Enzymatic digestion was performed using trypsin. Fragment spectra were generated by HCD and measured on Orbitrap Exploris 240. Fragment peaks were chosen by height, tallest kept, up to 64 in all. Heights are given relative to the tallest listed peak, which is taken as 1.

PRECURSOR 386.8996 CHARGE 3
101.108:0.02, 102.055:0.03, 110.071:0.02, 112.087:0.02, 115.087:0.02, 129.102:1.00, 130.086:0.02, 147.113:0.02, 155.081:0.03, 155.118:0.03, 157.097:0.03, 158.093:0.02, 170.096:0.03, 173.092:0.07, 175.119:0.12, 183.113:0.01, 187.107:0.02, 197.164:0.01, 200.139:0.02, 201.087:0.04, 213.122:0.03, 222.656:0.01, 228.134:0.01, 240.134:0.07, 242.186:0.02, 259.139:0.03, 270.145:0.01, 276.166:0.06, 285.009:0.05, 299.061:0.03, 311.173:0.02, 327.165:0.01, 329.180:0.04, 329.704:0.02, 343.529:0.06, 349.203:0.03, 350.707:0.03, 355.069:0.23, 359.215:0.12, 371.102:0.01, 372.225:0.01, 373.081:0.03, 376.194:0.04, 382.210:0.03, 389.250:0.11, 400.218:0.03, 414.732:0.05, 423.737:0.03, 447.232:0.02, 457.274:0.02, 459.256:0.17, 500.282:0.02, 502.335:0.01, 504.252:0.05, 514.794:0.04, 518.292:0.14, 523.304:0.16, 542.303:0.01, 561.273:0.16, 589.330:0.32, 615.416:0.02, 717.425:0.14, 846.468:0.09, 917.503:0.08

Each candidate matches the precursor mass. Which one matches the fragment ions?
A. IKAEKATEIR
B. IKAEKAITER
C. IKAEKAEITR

Answer: C
Matched b and y fragment ions: 11 for A, 11 for B and 13 for C.

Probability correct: 0.99
Marked peaks:
immonium K	101.108
immonium E	102.055
immonium R-NH3	112.087
y1-NH3	158.093
int. AE-CO	173.092
y1	175.119
int. KA	200.139
int. AE	201.087
b4-NH3^2	213.122
b2	242.186
y2-NH3	259.139
y2	276.166
int. KAE-H2O	311.173
int. KAE	329.180
y9^3	349.203
y6-NH3^2	350.707
y6^2	359.215
y3-NH3	372.225
y3	389.250
int. AEKA	400.218
y7-H2O^2	414.732
y7^2	423.737
int. KAEK	457.274
y8^2	459.256
y4-H2O	500.282
y9-NH3^2	514.794
y4	518.292
y9^2	523.304
y5	589.330
y6	717.425
y7	846.468
y8	917.503